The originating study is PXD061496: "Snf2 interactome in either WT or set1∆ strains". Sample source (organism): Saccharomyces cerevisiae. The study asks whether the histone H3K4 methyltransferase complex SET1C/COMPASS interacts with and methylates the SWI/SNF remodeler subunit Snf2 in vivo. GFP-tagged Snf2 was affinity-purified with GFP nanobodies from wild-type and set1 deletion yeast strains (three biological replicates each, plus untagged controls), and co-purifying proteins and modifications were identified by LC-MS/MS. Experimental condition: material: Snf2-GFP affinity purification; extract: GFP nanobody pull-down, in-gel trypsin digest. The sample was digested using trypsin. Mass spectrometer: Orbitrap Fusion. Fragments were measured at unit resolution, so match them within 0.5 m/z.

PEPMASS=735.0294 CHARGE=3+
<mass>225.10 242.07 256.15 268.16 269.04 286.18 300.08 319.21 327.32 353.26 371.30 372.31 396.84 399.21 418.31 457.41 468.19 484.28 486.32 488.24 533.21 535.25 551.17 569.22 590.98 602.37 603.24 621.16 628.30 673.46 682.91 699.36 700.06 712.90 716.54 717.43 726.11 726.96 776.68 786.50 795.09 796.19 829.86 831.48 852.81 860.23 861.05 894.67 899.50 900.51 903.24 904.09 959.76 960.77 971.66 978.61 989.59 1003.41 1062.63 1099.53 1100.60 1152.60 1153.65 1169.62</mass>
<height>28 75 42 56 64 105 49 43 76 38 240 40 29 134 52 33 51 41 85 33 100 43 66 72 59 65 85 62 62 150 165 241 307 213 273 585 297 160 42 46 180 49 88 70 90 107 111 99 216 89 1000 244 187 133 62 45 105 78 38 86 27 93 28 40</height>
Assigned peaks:
- y7+, 673.46
- b7+, 786.50
- b8+, 899.50
- b2-NH3+, 268.16
- b8+ isotope, 900.51
Proposed sequence: KRSSTPQ[+0.9840]ISNIESTGSGGMHK
How sure: less likely
Other possibilities: KR[+0.9840]SSTPQISNIESTGSGGMHK, less likely
The peaks do not settle the modification site.